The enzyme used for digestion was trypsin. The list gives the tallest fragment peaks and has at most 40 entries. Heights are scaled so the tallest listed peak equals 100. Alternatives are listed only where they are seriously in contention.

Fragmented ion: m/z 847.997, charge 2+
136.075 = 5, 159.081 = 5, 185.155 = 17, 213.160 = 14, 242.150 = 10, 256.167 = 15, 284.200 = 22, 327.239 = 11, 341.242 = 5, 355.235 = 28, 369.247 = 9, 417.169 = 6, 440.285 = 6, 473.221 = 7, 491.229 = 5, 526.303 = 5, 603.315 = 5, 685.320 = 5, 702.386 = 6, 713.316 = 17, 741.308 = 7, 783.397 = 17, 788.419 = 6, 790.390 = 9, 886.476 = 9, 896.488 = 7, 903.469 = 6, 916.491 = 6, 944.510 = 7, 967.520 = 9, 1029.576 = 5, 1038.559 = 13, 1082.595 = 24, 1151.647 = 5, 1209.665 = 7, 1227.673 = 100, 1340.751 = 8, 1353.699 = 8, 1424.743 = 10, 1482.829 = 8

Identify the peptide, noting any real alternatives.
IVAALPTIQYVLEHK
Conf.: 99%

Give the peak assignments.
immonium Y: 136.075
b(2): 213.160
int. IQ: 242.150
int. AAL: 256.167
b(3): 284.200
a(4): 327.239
b(4): 355.235
y(4): 526.303
int. PTIQY: 603.315
int. PTIQYV: 702.386
y(7): 916.491
y(8): 1029.576
y(10)-H2O: 1209.665
y(10): 1227.673
y(11): 1340.751
y(13): 1482.829